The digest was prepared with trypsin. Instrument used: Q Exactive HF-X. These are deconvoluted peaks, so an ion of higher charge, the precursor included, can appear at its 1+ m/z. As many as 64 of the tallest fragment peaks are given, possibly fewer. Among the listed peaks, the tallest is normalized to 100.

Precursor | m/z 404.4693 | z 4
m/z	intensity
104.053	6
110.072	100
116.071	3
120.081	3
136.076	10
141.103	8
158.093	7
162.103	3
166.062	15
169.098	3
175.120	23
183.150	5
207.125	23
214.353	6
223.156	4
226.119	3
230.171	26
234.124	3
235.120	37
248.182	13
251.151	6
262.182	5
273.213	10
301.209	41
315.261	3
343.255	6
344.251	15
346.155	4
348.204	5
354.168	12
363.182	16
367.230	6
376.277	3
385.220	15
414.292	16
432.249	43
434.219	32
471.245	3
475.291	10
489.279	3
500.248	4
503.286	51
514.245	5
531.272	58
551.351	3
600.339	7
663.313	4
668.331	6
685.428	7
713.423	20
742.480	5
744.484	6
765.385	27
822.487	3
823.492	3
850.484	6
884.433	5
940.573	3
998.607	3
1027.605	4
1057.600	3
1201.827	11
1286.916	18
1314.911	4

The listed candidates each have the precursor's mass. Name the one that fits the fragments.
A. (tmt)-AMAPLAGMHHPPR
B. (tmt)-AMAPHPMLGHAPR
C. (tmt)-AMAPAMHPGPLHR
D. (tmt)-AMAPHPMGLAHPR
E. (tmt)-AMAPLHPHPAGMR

E: (tmt)-AMAPLHPHPAGMR. Matched b and y ion counts: 6 for A, 5 for B, 5 for C, 5 for D and 12 for E.

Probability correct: 99%
Interpreted peaks: 104.053: immonium M; 110.072: immonium H; 141.103: AP-CO internal; 158.093: y1-NH3; 169.098: AP internal; 175.120: y1; 207.125: HP-CO internal; 223.156: LH-CO internal; 226.119: PAG internal; 230.171: intact tag; 235.120: HP internal; 251.151: LH internal; 273.213: a1; 301.209: b1; 346.155: y3-NH3; 348.204: PLH internal; 363.182: y3; 432.249: b2; 434.219: y4; 475.291: a3; 503.286: b3; 514.245: y5-NH3; 531.272: y5; 600.339: b4; 668.331: y6; 685.428: a5; 713.423: b5; 765.385: y7; 822.487: a6; 850.484: b6